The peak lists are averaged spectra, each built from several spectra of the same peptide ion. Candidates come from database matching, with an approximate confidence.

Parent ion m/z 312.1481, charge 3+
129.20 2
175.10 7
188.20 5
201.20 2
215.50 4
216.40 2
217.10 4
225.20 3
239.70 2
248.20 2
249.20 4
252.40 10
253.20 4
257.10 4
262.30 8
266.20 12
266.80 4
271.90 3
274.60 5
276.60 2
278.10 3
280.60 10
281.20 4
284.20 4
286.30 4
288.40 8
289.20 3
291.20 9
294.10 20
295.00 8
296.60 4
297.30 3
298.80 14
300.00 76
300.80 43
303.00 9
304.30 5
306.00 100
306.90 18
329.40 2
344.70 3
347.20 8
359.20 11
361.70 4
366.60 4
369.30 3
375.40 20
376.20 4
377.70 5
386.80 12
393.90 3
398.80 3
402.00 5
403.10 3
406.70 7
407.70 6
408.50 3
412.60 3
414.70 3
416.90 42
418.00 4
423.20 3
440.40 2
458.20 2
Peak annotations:
252.40  y_5++
266.20  b_6++
280.60  y_6++
306.00  precursor-H2O+++
347.20  y_3
359.20  b_8++
Call: MAGDGVGEAK (prob. 0.90)
Modifications: none; Calculated mass: 933.4226 Da; Explained intensity: 25%; Bond coverage: 5 of 9; Protein match: Quinone-dependent D-lactate dehydrogenase (dld, P06149); Protein's organism: Escherichia coli; Order taken from the database: M1-D4, A9-K10

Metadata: Origin (species): Escherichia coli. Fragmentation: CID. MS2 resolution: low (0.5 m/z tolerance).